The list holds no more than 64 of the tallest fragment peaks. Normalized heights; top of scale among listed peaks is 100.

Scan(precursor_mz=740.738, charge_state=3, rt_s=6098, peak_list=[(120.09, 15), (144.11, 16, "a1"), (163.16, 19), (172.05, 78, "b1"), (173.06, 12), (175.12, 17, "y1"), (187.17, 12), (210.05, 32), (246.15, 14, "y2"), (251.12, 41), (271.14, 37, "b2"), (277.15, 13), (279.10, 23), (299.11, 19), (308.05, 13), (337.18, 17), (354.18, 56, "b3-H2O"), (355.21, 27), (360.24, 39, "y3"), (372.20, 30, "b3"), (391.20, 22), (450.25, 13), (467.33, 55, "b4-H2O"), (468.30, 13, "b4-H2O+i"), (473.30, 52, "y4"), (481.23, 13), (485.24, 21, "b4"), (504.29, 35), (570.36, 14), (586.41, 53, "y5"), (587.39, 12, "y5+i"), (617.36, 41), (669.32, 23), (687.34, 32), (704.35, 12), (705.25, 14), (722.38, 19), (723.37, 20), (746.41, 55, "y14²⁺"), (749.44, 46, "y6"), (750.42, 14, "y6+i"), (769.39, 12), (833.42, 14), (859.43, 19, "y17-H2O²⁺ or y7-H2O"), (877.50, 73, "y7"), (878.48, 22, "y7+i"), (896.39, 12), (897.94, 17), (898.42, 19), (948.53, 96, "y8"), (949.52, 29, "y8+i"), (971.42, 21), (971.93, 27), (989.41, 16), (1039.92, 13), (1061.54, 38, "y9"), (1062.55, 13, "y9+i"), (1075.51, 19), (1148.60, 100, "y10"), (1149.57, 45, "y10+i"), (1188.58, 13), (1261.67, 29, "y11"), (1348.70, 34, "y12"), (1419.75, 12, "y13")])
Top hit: [+43.0058]-QVTITGSAASISLAQYLINAR
Confidence in the match: 90%
Modifications: carbamylation on the N-terminus | Formula: C96H162N28O32 | Calculated mass: 2219.1910 Da | Organism: Homo sapiens | Order taken from the database: T5-S7

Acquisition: The sample was prepared from Homo sapiens. Protein digestion was performed with trypsin. Fragmentation was carried out by HCD, with Orbitrap Fusion Lumos as the instrument. Fragment masses are of low resolution, good to about 0.5 m/z.